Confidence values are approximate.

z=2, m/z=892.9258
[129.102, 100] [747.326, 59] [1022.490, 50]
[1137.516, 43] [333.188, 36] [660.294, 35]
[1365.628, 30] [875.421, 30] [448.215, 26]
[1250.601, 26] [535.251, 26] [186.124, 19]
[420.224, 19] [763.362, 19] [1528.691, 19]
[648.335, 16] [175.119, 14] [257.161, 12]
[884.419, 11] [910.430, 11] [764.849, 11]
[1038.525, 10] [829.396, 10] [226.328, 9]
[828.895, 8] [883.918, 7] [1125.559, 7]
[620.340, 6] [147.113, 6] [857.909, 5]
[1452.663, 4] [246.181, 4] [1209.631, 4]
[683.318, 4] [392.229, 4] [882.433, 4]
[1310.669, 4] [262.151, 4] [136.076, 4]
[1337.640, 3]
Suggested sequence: AGKYDLDFKSPDDASR (0.99)
Calculated monoisotopic mass: 1783.8377 Da
Mass error: -0.4 ppm
Backbone bonds with an ion: 13 of 15
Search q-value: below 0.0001
Order taken from the database: A1-G2, P11-D12
Peak annotations:
[129.102, 100](unassigned) [747.326, 59](y7) [1022.490, 50](y9)
[1137.516, 43](y10) [333.188, 36](y3) [660.294, 35](y6)
[1365.628, 30](y12) [875.421, 30](y8) [448.215, 26](y4)
[1250.601, 26](y11) [535.251, 26](b5) [186.124, 19](int GK)
[420.224, 19](b4) [763.362, 19](b7) [1528.691, 19](y13)
[648.335, 16](b6) [175.119, 14](y1) [257.161, 12](b3)
[884.419, 11](precursor-NH3 2+) [910.430, 11](b8) [764.849, 11](y13 2+)
[1038.525, 10](b9) [829.396, 10](y14 2+ isotope) [226.328, 9](unassigned)
[828.895, 8](y14 2+) [883.918, 7](precursor-H2O 2+) [1125.559, 7](b10)
[620.340, 6](a6) [147.113, 6](unassigned) [857.909, 5](unassigned)
[1452.663, 4](b13) [246.181, 4](unassigned) [1209.631, 4](unassigned)
[683.318, 4](y12 2+) [392.229, 4](a4) [882.433, 4](a8)
[1310.669, 4](unassigned) [262.151, 4](y2) [136.076, 4](immonium Y)
[1337.640, 3](b12)

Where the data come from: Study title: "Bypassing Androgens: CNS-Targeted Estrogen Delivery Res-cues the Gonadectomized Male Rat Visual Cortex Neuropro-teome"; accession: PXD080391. Species: Rattus norvegicus. Conditions of this sample: strain: Brown Norway; material: visual cortex. Protein cleavage by trypsin. These spectra were measured on Orbitrap Exploris 480.